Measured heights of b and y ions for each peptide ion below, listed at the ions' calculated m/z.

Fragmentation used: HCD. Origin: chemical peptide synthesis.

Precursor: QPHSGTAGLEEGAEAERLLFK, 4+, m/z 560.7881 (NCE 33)
147.113, 52 (y1)
226.119, 5 (b2)
226.155, 4 (y5^3+)
294.181, 30 (y2)
368.672, 8 (b8^2+)
438.769, 11 (y7^2+)
503.290, 22 (y8^2+)
538.809, 19 (y9^2+)
567.319, 100 (y10^2+)
631.841, 82 (y11^2+)
679.316, 14 (b7)
696.362, 98 (y12^2+)
718.326, 33 (b15^2+)
736.337, 48 (b8)
752.904, 11 (y13^2+)
781.415, 27 (y14^2+)
816.933, 9 (y15^2+)
849.421, 14 (b9)
876.530, 12 (y7)
1005.573, 12 (y8)
1133.631, 6 (y10)

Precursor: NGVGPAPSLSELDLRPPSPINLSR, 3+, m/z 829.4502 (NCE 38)
172.072, 86 (b2)
175.119, 22 (y1)
262.151, 4 (y2)
271.140, 43 (b3)
328.162, 6 (b4)
350.211, 1 (y6^2+)
375.235, 3 (y3)
442.253, 1 (y8^2+)
489.278, 3 (y4)
490.780, 6 (y9^2+)
568.830, 4 (y10^2+)
625.372, 100 (y11^2+)
682.886, 6 (y12^2+)
699.415, 5 (y6)
739.428, 10 (y13^2+)
786.447, 1 (y7)
803.949, 6 (y14^2+)
847.465, 20 (y15^2+)
883.500, 4 (y8)
904.007, 12 (y16^2+)
947.523, 16 (y17^2+)
980.552, 45 (y9)
996.050, 55 (y18^2+)
1031.568, 10 (y19^2+)
1080.095, 18 (y20^2+)
1108.605, 34 (y21^2+)
1249.738, 7 (y11)

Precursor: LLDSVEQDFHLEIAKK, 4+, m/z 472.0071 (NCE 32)
147.113, 83 (y1)
227.175, 95 (b2)
275.208, 34 (y2)
342.202, 45 (b3)
346.245, 29 (y3)
419.761, 45 (y7^2+)
429.234, 62 (b4)
459.329, 18 (y4)
493.295, 69 (y8^2+)
528.303, 18 (b5)
550.809, 100 (y9^2+)
588.372, 23 (y5)
614.838, 84 (y10^2+)
679.359, 100 (y11^2+)
701.456, 38 (y6)
728.893, 23 (y12^2+)
772.409, 19 (y13^2+)
838.515, 29 (y7)
985.583, 14 (y8)
1100.610, 10 (y9)

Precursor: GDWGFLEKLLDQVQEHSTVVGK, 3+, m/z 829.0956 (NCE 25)
147.113, 100 (y1)
204.134, 65 (y2)
303.203, 26 (y3)
359.135, 16 (b3)
416.156, 21 (b4)
428.730, 13 (y8^2+)
492.759, 14 (y9^2+)
542.293, 25 (y10^2+)
563.225, 25 (b5)
606.323, 53 (y11^2+)
663.836, 20 (y12^2+)
727.410, 34 (y7)
805.352, 13 (b7)
840.968, 27 (y15^2+)
905.489, 45 (y16^2+)
962.031, 36 (y17^2+)
984.511, 54 (y9)
1035.565, 38 (y18^2+)
1046.531, 17 (b9)
1064.076, 66 (y19^2+)
1083.579, 33 (y10)
1141.576, 24 (b20^2+)
1274.642, 35 (b11)

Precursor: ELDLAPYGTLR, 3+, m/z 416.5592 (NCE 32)
175.119, 100 (y1)
288.203, 32 (y2)
353.698, 63 (y6^2+)
358.161, 60 (b3)
446.272, 93 (y4)
542.282, 20 (b5)
609.336, 60 (y5)
706.388, 32 (y6)

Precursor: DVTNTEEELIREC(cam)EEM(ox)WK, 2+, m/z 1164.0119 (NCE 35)
147.113, 41 (y1)
215.103, 53 (b2)
316.150, 32 (b3)
333.192, 100 (y2)
430.193, 10 (b4)
480.228, 33 (y3)
531.241, 24 (b5)
609.270, 15 (y4)
660.284, 7 (b6)
738.313, 5 (y5)
789.326, 9 (b7)
834.374, 12 (y12^2+)
898.343, 9 (y6)
918.369, 10 (b8)
949.419, 10 (y14^2+)
1006.440, 11 (y15^2+)
1027.386, 6 (y7)
1031.453, 7 (b9)
1056.964, 19 (y16^2+)
1106.498, 16 (y17^2+)
1183.487, 14 (y8)
1296.571, 5 (y9)
1300.638, 8 (b11)

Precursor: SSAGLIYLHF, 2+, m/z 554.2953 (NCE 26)
166.086, 4 (y1)
175.071, 31 (b2)
246.108, 5 (b3)
303.145, 31 (y2)
403.234, 5 (y6^2+)
416.214, 37 (b5)
431.745, 3 (y7^2+)
467.263, 7 (y8^2+)
471.756, 2 (b9^2+)
510.779, 2 (y9^2+)
529.298, 8 (b6)
579.293, 63 (y4)
692.377, 100 (y5)
805.445, 21 (b8)
805.461, 21 (y6)
862.482, 83 (y7)
933.519, 59 (y8)
942.504, 2 (b9)
1020.551, 3 (y9)

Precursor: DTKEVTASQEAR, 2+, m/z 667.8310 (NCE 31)
246.156, 14 (y2)
474.219, 30 (b4)
559.794, 57 (y10^2+)
573.288, 15 (b5)
590.289, 13 (y5)
610.318, 41 (y11^2+)
661.326, 34 (y6)
762.374, 100 (y7)
861.442, 59 (y8)
990.485, 63 (y9)

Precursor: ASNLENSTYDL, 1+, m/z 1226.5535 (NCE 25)
247.129, 2 (y2)
273.119, 37 (b3)
386.203, 52 (b4)
410.192, 18 (y3)
511.240, 14 (y4)
515.246, 82 (b5)
598.272, 16 (y5)
629.289, 98 (b6)
712.315, 69 (y6)
716.321, 100 (b7)
817.369, 63 (b8)
841.357, 39 (y7)
954.441, 18 (y8)
980.432, 65 (b9)
1068.484, 11 (y9)
1095.459, 83 (b10)
1155.516, 5 (y10)

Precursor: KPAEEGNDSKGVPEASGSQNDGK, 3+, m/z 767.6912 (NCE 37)
147.113, 8 (y1)
204.134, 24 (y2)
426.235, 11 (b4)
433.204, 9 (y4)
545.244, 25 (y11^2+)
557.262, 22 (b11^2+)
606.796, 15 (b12^2+)
705.316, 10 (y7)
792.348, 23 (y8)
841.369, 22 (b8)
863.385, 29 (y9)
928.401, 22 (b9)
992.428, 11 (y10)
1056.496, 11 (b10)
1089.481, 100 (y11)
1212.585, 14 (b12)

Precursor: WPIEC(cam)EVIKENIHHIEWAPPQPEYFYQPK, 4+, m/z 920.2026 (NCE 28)
147.113, 11 (y1)
244.166, 52 (y2)
284.139, 5 (b2)
372.224, 8 (y3)
397.223, 14 (b3)
526.266, 5 (b4)
535.287, 12 (y4)
536.261, 28 (y8^2+)
550.277, 4 (b13^3+)
648.817, 5 (y10^2+)
676.672, 9 (b16^3+)
677.332, 7 (y16^3+)
682.356, 14 (y5)
697.343, 100 (y11^2+)
738.698, 7 (b17^3+)
756.382, 5 (b12^2+)
762.377, 13 (b18^3+)
794.728, 8 (b19^3+)
824.911, 4 (b13^2+)
845.419, 25 (y6)
884.440, 5 (y21^3+)
893.441, 12 (b14^2+)
974.462, 13 (y7)
1014.504, 20 (b16^2+)
1015.494, 16 (y16^2+)
1027.492, 11 (b8)
1051.515, 8 (y25^3+)
1071.515, 85 (y8)
1094.529, 9 (y26^3+)
1107.544, 9 (b17^2+)
1143.062, 42 (b18^2+)
1145.548, 9 (b27^3+)
1155.587, 6 (b9)
1199.573, 5 (y9)
1296.626, 24 (y10)
1393.679, 13 (y11)